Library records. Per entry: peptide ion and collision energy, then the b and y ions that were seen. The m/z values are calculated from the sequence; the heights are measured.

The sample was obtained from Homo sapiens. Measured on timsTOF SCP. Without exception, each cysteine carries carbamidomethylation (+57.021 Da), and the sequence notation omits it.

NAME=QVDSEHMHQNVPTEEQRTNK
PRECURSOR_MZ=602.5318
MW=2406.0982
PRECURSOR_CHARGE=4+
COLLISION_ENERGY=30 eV
m/z RA label
362.203 69 y3
388.206 100 y6++
518.305 39 y4
551.778 73 y9++
601.312 74 y10++
646.363 29 y5
722.363 34 y12++
775.406 40 y6
827.335 55 b7
856.413 49 y14++
904.448 49 y7
1005.496 33 y8
1102.549 11 y9

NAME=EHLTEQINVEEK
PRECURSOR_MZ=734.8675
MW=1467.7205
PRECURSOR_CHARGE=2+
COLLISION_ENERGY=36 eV
m/z RA label
267.109 62 b2
276.155 89 y2
380.193 86 b3
405.198 88 y3
481.241 100 b4
504.266 85 y4
610.283 21 b5
618.309 82 y5
731.393 52 y6
738.342 66 b6
851.426 78 b7
859.452 68 y7
965.469 56 b8
988.495 30 y8
1064.537 53 b9
1089.542 47 y9

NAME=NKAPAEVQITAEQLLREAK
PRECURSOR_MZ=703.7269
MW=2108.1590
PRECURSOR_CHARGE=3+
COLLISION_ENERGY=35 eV
m/z RA label
243.145 56 b2
314.182 76 b3
419.725 80 b8++
493.785 66 y8++
503.294 46 y4
526.790 67 b10++
611.315 100 b6
616.378 69 y5
700.399 56 y12++
710.383 37 b7
729.462 29 y6
749.933 45 y13++
814.454 74 y14++
838.442 21 b8
857.520 35 y7
898.499 55 y16++
934.018 57 y17++
951.526 59 b9
1057.600 33 y9
1158.648 72 y10

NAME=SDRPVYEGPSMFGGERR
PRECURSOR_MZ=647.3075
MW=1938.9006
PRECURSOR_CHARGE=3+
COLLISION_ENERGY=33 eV
m/z RA label
359.167 50 b3
361.191 50 y6++
426.711 100 y7++
547.264 87 y10++
555.289 28 b5
574.306 20 y5
712.319 67 b13++
718.352 31 b6
742.851 64 y13++
791.378 56 y14++
847.394 37 b7
883.402 50 b16++
904.416 56 b8
939.447 70 y8

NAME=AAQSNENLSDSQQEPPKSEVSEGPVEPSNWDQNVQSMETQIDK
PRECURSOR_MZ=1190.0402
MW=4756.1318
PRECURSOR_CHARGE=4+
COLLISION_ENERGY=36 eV
m/z RA label
358.172 61 b4
375.224 96 y3
503.282 82 y4
540.255 57 y9++
601.258 63 b6
604.330 36 y5
646.811 51 y11++
715.301 48 b7
733.373 100 y6
828.385 41 b8
864.413 45 y7
918.415 56 y15++
951.445 23 y8
1010.457 50 y17++
1030.444 51 b10
1070.493 62 b20++
1079.504 46 y9
1178.572 23 y10
1201.550 58 y21++
1207.041 70 b23++
1292.615 21 y11
1305.102 61 b25++
1369.623 40 b26++
1420.674 13 y12
1461.665 52 b28++
1502.635 39 b14
1535.701 25 y13

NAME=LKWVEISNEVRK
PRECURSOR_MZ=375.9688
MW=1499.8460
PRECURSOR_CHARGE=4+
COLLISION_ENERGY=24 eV
m/z RA label
266.166 6 y4++
323.188 100 y5++
366.704 71 y6++
402.282 41 y3
428.266 73 b3
537.301 6 y9++
645.368 50 y5
732.400 97 y6
974.527 37 y8

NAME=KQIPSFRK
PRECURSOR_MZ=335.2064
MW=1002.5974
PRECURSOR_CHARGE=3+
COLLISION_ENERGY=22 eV
m/z RA label
303.214 28 y2
317.687 46 y5++
370.245 28 b3
374.229 43 y6++
429.253 32 b7++
450.282 42 y3
467.298 33 b4
537.314 90 y4
634.367 100 y5
747.451 21 y6

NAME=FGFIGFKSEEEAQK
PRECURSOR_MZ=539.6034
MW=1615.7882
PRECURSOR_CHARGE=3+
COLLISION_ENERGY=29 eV
m/z RA label
275.171 55 y2
346.208 50 y3
352.166 73 b3
474.735 86 y8++
475.251 37 y4
522.271 41 b5
548.269 64 y9++
576.780 67 y10++
604.294 47 y5
633.322 60 y11++
669.340 41 b6
706.856 35 y12++
733.336 41 y6
735.367 53 y13++
735.849 74 b13++
820.368 100 y7
948.463 46 y8
1152.553 21 y10

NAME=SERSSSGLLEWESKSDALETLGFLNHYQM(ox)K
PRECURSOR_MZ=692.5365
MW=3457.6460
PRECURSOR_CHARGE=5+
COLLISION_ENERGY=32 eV
m/z RA label
346.154 87 b7++
402.696 77 b8++
459.238 87 b9++
523.759 94 b10++
547.247 62 b5
577.277 46 y9++
585.270 62 y4
633.819 75 y10++
684.342 51 y11++
691.301 29 b7
722.329 64 y5
748.864 36 y12++
804.385 100 b8
805.406 50 y13++
889.913 74 b16++
917.469 33 b9
925.432 85 b17++
941.954 6 y16++
949.456 52 y7
1046.495 32 b19++
1046.511 49 b10
1153.546 38 y9

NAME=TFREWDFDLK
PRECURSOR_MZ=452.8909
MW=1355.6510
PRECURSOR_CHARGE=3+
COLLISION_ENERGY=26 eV
m/z RA label
260.197 49 y2
375.224 68 y3
405.224 56 b3
522.292 100 y4
534.267 70 b4
554.775 57 y8++
628.309 70 y9++
637.319 53 y5
720.346 35 b5
835.373 62 b6

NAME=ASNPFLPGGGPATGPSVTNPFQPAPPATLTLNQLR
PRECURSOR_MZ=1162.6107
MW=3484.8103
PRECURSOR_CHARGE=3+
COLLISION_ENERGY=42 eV
m/z RA label
288.203 18 y2
416.262 34 y3
517.241 100 b5
530.305 22 y4
612.359 60 y11++
630.325 68 b6
643.389 23 y5
696.404 50 y13++
760.433 17 y14++
784.399 26 b8
841.420 26 b9
857.520 43 y7
882.494 13 y16++
939.515 44 y17++
958.568 33 y8
1066.532 36 b12
1160.126 19 y22++
1167.579 35 b13
1210.650 17 y23++
1223.711 55 y11
1294.695 64 y25++
1294.748 30 y12
1391.801 35 y13
1428.754 24 y29++
1558.830 4 y31++

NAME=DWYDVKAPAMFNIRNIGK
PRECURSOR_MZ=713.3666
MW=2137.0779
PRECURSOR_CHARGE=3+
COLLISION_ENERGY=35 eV
m/z RA label
465.177 42 b3
587.362 44 y5
630.848 50 y11++
666.366 63 y12++
679.272 45 b5
730.414 99 y13++
814.489 39 y7
837.461 63 y15++
878.404 44 b7
918.993 7 y16++
961.558 50 y8
975.457 100 b8
1046.494 50 b9
1092.598 49 y9

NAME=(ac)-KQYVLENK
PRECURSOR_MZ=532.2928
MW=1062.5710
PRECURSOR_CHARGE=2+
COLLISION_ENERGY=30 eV
m/z RA label
299.171 49 b2
503.282 55 y4
602.351 77 y5
765.414 100 y6
803.430 60 b6
893.473 28 y7